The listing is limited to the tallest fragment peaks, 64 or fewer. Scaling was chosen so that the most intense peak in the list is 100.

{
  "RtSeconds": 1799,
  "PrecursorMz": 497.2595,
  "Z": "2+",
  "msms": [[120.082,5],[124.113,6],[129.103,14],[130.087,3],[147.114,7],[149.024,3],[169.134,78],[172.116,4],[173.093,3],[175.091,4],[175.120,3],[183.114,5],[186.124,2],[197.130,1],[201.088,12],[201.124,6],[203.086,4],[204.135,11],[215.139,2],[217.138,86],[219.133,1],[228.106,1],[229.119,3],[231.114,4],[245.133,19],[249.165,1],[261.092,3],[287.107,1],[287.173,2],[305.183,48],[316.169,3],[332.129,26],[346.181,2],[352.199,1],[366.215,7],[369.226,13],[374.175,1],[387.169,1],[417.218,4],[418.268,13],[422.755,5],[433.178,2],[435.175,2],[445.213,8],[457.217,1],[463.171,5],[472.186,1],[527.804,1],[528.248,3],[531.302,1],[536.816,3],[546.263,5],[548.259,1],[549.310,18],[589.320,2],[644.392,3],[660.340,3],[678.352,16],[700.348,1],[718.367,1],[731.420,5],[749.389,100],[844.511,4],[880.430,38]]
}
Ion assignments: y_1-H2O = 129.103, y_1-NH3 = 130.087, y_1 = 147.114, int(AE-CO) = 173.093, int(MA-CO) = 175.091, y_2-H2O = 186.124, int(IT-H2O) = 197.130, int(AE) = 201.088, y_4-NH3 2+ = 201.124, int(MA) = 203.086, y_2 = 204.135, int(IT) = 215.139, a_2 = 217.138, b_2 = 245.133, int(EM) = 261.092, y_3-H2O = 287.173, y_3 = 305.183, b_3 = 316.169, int(MAE) = 332.129, int(MIT) = 346.181, int(EMI) = 374.175, a_4 = 417.218, y_4 = 418.268, b_4 = 445.213, int(MAEM) = 463.171, y_5-H2O = 531.302, y_5 = 549.310, y_6-H2O = 660.340, y_6 = 678.352, y_7 = 749.389, y_8 = 880.430
Best hit: IMAEMITGK
Estimated confidence: 50%
Close rivals: IMAEMLTGK (50%)
The sequence fits with Ile and with Leu.
Precursor neutral mass: 992.504 Da

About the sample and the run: The sample comes from Homo sapiens. Fragment ions were generated by HCD.